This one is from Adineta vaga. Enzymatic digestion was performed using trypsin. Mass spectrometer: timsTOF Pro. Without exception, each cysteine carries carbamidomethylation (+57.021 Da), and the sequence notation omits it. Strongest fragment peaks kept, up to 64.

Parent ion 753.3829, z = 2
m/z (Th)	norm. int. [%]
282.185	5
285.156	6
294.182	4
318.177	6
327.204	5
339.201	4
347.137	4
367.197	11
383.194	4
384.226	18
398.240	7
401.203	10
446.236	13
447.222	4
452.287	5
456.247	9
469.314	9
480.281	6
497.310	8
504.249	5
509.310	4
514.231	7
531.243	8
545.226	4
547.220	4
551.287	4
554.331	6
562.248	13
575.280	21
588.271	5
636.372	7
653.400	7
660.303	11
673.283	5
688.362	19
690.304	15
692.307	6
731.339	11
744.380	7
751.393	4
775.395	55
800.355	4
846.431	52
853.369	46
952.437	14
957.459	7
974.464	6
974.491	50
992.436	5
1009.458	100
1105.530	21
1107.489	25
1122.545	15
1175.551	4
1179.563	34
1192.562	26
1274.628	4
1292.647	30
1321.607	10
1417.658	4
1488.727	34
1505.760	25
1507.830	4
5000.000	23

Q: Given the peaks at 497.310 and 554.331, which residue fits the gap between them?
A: Observed 57.021, residue mass 57.021, matched to glycine (G).

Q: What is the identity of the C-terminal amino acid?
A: K = lysine.

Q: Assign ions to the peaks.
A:
y3+: 318.177
y4+: 447.222
y5+: 562.248
y6+: 690.304
y7+: 853.369
y8+: 952.437
y9+: 1009.458
y10+: 1122.545
y11+: 1179.563
y12+: 1292.647
b3+: 327.204
b4+: 384.226
b5+: 497.310
b6+: 554.331
b7+: 653.400
y5-NH3+: 545.226
y6-NH3+: 673.283
y9-NH3+: 992.436
y10-NH3+: 1105.530
y12-H2O+: 1274.628
b4-NH3+: 367.197
b5-NH3+: 480.281
b7-NH3+: 636.372
a5+: 469.314
prec-H2O++: 744.380
prec+: 1505.760
internal NLG: 285.156
internal NLGI: 398.240

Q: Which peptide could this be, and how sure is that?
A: VNLGIGVYQDENGK (confidence 0.98)
Likely interfering peptide: ALESMQASLEAEAR/2 at m/z 753.37, with b4+ 401.203, y4+ 446.236, y5+ 575.280, b6+ 660.303, y6+ 688.362, b7+ 731.339, y7+ 775.395, y8+ 846.431, y9+ 974.491, y11+ 1192.562, y12+ 1321.607